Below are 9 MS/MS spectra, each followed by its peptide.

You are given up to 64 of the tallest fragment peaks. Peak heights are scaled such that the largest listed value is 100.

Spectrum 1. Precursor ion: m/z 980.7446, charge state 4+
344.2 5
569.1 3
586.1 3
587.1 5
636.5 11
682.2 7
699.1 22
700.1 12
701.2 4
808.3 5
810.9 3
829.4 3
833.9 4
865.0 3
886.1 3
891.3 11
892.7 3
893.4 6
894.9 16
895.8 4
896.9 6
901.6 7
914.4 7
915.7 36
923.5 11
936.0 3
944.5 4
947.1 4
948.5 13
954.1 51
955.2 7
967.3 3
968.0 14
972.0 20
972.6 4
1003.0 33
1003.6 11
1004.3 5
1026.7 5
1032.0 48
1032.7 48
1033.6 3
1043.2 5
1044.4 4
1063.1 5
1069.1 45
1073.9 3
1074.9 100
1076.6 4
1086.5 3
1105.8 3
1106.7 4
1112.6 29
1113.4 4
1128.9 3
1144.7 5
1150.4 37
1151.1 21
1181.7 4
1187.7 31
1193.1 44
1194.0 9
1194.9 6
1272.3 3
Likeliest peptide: (ac)-STIQNLQSFDPFADATK(tmt)GDDLLPAGTEDYIHIR
How sure: 0.90
Precursor mass error: +0.4 ppm; Bonds covered: 9 of 32; Source protein: Eukaryotic translation initiation factor 1b (Eif1b, Q9CXU9)
Peak identities:
* 344.2 = b3
* 636.5 = y11(2+)
* 914.4 = b8
* 915.7 = y23(3+)
* 954.1 = y24(3+)
* 1003.0 = y25(3+)
* 1032.0 = y26(3+)
* 1074.9 = y27(3+)
* 1086.5 = y9-17
* 1112.6 = y28(3+)
* 1150.4 = y29(3+)
* 1193.1 = y30(3+)

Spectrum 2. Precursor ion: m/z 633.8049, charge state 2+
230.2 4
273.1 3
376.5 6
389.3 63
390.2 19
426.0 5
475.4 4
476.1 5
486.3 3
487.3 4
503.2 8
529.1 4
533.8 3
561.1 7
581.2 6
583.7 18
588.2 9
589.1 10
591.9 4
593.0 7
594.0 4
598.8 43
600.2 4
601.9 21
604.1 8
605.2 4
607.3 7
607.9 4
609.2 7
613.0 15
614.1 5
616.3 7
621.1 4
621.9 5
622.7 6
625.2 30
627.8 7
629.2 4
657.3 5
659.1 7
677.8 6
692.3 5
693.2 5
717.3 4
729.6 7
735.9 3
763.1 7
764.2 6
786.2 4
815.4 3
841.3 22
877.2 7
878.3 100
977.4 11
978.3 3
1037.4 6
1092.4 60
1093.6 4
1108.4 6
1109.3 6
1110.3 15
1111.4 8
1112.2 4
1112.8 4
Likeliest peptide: (tmt)-C(cam)LEMDVDR
How sure: 0.98
Precursor mass error: +0.4 ppm; Bonds covered: 4 of 7; Source protein: Serine/threonine-protein kinase PAK 3 (Pak3, Q61036)
Peak identities:
* 273.1 = y2-17
* 389.3 = y3
* 503.2 = b2
* 604.1 = a3
* 878.3 = b5
* 977.4 = b6
* 978.3 = b6 13C
* 1092.4 = b7
* 1093.6 = b7 13C

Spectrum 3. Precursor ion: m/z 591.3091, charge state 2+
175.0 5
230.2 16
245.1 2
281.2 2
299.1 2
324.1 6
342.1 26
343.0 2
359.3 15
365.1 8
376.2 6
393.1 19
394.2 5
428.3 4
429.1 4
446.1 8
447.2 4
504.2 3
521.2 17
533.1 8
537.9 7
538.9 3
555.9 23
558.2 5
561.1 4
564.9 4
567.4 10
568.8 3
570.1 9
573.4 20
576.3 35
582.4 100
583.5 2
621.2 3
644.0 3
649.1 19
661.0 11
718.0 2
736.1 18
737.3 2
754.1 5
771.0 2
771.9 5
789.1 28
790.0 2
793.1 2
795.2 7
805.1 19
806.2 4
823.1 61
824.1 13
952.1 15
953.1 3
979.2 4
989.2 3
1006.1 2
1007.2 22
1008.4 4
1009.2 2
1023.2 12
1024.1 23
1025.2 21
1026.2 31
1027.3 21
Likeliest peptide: (tmt)-YQQSSPSR
How sure: 0.99
Precursor mass error: -0.2 ppm; Bonds covered: 6 of 7
Peak identities:
* 175.0 = y1
* 365.1 = a1
* 393.1 = b1
* 394.2 = b1 13C
* 446.1 = y4
* 504.2 = b2-17
* 521.2 = b2
* 533.1 = y5
* 582.4 = precursor-18(2+)
* 621.2 = a3
* 644.0 = y6-17
* 649.1 = b3
* 661.0 = y6
* 718.0 = b4-18
* 736.1 = b4
* 789.1 = y7
* 790.0 = y7 13C
* 795.2 = a5
* 805.1 = b5-18
* 823.1 = b5
* 824.1 = b5 13C
* 989.2 = b7-18
* 1007.2 = b7

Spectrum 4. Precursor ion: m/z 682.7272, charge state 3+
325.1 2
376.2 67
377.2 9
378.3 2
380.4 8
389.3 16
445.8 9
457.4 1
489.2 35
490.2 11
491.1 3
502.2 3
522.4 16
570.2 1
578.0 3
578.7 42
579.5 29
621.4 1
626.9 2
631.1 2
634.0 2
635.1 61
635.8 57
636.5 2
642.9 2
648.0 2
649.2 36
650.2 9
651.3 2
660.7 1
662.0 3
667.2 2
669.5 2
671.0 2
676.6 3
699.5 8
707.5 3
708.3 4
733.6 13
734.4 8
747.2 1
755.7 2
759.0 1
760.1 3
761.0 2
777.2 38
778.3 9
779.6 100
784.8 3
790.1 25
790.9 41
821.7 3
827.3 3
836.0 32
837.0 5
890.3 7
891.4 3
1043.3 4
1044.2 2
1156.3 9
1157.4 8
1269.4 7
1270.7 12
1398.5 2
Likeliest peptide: (tmt)-LINSQEELIQC(cam)LK(tmt)
How sure: 0.99
Precursor mass error: +0.1 ppm; Bonds covered: 6 of 12; Source protein: Kinesin-like protein KIF21B (Kif21b, Q9QXL1)
Peak identities:
* 325.1 = y3(2+)
* 376.2 = y1
* 377.2 = y1 13C
* 389.3 = y4(2+)
* 445.8 = y5(2+)
* 489.2 = y2
* 490.2 = y2 13C
* 502.2 = y6(2+)
* 522.4 = b7(2+)
* 578.7 = b8(2+)
* 635.1 = b9(2+)
* 649.2 = y3
* 650.2 = y3 13C
* 676.6 = precursor-18(3+)
* 699.5 = b10(2+)
* 777.2 = y4
* 778.3 = y4 13C
* 779.6 = b11(2+)
* 836.0 = b12(2+)
* 890.3 = y5
* 891.4 = y5 13C
* 1043.3 = b7
* 1044.2 = b7 13C
* 1156.3 = b8
* 1157.4 = b8 13C
* 1269.4 = b9

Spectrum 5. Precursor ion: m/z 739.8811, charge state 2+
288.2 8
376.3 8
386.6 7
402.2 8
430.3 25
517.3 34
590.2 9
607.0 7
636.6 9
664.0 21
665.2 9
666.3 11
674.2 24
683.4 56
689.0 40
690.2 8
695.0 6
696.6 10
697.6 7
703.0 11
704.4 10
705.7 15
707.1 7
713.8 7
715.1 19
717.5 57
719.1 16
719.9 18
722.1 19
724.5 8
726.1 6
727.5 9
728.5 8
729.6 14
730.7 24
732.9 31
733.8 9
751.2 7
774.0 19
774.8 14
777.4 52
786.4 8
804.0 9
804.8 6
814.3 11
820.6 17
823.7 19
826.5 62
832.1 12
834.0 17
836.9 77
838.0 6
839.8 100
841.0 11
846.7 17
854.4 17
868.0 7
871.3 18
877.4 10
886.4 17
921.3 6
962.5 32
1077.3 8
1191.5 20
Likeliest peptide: (tmt)-GDDLLAMMDRL
How sure: 0.90
Precursor mass error: +0.3 ppm; Bonds covered: 4 of 10; Source protein: Protein OSCP1 (Oscp1, Q8BHW2)
Peak identities:
* 288.2 = y2
* 402.2 = b2
* 517.3 = b3
* 665.2 = y5
* 814.3 = b6
* 962.5 = y8
* 1077.3 = y9
* 1191.5 = b9

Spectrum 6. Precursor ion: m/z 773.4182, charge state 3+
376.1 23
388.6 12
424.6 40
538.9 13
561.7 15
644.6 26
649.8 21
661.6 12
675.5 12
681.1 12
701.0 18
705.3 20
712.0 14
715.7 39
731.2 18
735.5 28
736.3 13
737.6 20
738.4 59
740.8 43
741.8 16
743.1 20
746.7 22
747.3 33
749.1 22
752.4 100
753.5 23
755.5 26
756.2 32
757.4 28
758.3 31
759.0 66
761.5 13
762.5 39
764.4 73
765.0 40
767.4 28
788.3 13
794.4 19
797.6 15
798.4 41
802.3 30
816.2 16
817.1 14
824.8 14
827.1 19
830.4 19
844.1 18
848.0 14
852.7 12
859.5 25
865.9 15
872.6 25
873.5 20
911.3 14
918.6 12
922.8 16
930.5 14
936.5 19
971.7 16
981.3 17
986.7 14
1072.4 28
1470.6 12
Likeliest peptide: (tmt)-SMERDPPFVLDASLGVISR
How sure: 0.90
Precursor mass error: +1.1 ppm; Bonds covered: 5 of 18; Source protein: Phosphatidylinositol-3,5-bisphosphate 3-phosphatase MTMR2 (Mtmr2, Q9Z2D1)
Peak identities:
* 424.6 = b5(2+)
* 644.6 = y6
* 731.2 = y7
* 759.0 = b11(2+)
* 794.4 = b12(2+)
* 802.3 = y8
* 830.4 = b5-18
* 922.8 = b15(2+)

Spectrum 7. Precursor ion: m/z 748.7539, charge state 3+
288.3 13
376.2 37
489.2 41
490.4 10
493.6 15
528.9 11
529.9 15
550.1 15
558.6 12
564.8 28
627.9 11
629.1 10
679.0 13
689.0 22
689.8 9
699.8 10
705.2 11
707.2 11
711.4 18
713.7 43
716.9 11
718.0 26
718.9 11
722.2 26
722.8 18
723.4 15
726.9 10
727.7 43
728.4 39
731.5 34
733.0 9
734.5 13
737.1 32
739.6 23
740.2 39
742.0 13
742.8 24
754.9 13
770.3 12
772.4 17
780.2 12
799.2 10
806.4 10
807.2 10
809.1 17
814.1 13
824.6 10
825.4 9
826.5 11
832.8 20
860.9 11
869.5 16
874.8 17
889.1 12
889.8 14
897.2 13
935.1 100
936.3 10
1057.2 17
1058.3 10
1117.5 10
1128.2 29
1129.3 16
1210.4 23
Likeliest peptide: (tmt)-SQPESEVAAPTSLTQIK(tmt)
How sure: 0.90
Precursor mass error: -0.7 ppm; Bonds covered: 7 of 16; Source protein: A-kinase anchor protein 6 (Akap6, Q2VEB4)
Peak identities:
* 376.2 = y1
* 489.2 = y2
* 490.4 = y2 13C
* 528.9 = b8(2+)
* 558.6 = y8(2+)
* 564.8 = b9(2+)
* 679.0 = y11(2+)
* 707.2 = b12(2+)
* 718.0 = y4
* 718.9 = y4 13C
* 740.2 = b5-18
* 742.8 = precursor-18(3+)
* 935.1 = b16(2+)
* 1057.2 = b8
* 1058.3 = b8 13C
* 1128.2 = b9
* 1129.3 = b9 13C

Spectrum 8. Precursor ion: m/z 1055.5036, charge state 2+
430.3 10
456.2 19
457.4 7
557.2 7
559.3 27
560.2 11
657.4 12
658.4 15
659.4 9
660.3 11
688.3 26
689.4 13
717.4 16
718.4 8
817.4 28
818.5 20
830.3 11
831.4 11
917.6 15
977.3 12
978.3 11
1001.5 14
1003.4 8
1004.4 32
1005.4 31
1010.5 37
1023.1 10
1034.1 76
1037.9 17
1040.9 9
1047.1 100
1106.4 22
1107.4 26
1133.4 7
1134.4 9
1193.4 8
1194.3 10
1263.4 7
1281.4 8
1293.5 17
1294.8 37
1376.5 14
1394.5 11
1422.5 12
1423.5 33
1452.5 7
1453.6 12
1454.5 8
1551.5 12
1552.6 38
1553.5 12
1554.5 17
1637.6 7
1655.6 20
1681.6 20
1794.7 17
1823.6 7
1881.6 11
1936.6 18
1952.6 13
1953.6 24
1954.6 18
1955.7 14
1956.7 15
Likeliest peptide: (tmt)-SLEEEC(cam)ESSLC(cam)TPALR
How sure: 0.99
Precursor mass error: +0.3 ppm; Bonds covered: 11 of 15; Source protein: Protein phosphatase 1 regulatory subunit 21 (Ppp1r21, Q3TDD9)
Peak identities:
* 430.3 = b2
* 456.2 = y4
* 457.4 = y4 13C
* 557.2 = y5
* 559.3 = b3
* 560.2 = b3 13C
* 660.3 = a4
* 688.3 = b4
* 689.4 = b4 13C
* 717.4 = y6
* 718.4 = y6 13C
* 817.4 = b5
* 830.3 = y7
* 977.3 = b6
* 1004.4 = y9
* 1106.4 = b7
* 1133.4 = y10
* 1193.4 = b8
* 1263.4 = b9-17
* 1293.5 = y11
* 1422.5 = y12
* 1551.5 = y13
* 1637.6 = b12-17

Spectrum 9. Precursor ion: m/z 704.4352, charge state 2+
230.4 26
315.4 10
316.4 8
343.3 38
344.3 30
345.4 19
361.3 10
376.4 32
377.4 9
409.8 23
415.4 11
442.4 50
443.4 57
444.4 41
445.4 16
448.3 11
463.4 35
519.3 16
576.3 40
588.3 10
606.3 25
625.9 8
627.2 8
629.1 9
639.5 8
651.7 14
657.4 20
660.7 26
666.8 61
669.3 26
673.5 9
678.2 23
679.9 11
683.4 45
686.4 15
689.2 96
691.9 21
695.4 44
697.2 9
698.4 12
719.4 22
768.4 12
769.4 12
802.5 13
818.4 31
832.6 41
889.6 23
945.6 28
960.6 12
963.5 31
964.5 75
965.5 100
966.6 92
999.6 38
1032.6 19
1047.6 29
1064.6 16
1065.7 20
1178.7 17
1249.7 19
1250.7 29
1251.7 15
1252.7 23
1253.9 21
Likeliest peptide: (tmt)-MSASILLSK(tmt)
How sure: 0.99
Precursor mass error: -1.0 ppm; Bonds covered: 8 of 8; Source protein: Protein unc-45 homolog A (Unc45a, Q99KD5)
Peak identities:
* 361.3 = b1
* 376.4 = y1
* 377.4 = y1 13C
* 448.3 = b2
* 463.4 = y2
* 519.3 = b3
* 576.3 = y3
* 588.3 = b4-18
* 606.3 = b4
* 689.2 = y4
* 695.4 = precursor-18(2+)
* 719.4 = b5
* 802.5 = y5
* 832.6 = b6
* 889.6 = y6
* 945.6 = b7
* 960.6 = y7
* 1032.6 = b8
* 1047.6 = y8

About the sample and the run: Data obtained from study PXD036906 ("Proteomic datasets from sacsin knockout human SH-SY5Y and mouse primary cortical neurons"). This one is from Mus musculus. The enzyme used for digestion was trypsin. Fragmented by CID. Fragments were measured at unit resolution, so match them within 0.5 m/z.